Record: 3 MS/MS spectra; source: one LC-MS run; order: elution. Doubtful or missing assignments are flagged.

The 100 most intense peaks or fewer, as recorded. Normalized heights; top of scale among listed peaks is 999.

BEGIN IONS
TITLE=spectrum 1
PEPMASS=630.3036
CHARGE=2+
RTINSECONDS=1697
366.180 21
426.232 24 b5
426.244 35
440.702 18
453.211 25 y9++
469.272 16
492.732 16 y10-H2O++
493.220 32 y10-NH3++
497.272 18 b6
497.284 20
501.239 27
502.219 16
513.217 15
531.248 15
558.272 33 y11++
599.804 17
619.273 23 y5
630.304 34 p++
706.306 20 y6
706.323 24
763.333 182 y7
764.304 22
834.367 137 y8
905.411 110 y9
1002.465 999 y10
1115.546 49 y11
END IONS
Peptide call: SGLPAAGSSN[+0.9840]NQR (prob. 0.45); alternatively SGLPAAGSSNN[+0.9840]QR (prob. 0.40); alternatively SGLPAAGSSNNQ[+0.9840]R (prob. 0.15)

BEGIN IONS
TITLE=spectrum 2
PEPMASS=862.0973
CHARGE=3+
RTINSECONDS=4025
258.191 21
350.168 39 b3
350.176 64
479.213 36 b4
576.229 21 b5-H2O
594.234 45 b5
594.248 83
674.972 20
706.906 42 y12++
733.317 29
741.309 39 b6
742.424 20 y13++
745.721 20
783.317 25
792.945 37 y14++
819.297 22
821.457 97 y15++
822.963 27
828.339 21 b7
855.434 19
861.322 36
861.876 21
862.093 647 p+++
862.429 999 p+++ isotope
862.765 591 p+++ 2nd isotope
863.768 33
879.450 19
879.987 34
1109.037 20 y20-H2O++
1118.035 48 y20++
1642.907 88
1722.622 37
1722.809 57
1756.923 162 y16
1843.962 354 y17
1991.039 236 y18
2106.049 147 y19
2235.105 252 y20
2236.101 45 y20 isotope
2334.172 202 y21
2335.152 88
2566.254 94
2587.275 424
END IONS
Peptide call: SYVEDFSN[+0.9840]GTAGALC[+57.0215]KRPWAVVR (prob. 0.90)
Error: +6.2 ppm

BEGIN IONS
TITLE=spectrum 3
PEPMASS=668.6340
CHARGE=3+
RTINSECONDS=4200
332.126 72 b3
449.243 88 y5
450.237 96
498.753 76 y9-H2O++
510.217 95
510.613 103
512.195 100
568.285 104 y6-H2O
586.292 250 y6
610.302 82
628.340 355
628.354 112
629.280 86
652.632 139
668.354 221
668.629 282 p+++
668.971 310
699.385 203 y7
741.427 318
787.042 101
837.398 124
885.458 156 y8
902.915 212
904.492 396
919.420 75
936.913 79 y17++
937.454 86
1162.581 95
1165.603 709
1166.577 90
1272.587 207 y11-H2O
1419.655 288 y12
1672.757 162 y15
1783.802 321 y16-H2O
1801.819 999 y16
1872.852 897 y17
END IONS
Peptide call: MAEN[-17.0265]GVEEFEWLHSSAGK (prob. 0.40)

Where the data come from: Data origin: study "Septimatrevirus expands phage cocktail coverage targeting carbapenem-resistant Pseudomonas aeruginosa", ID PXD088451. Digest: trypsin. Instrument for these spectra: timsTOF HT.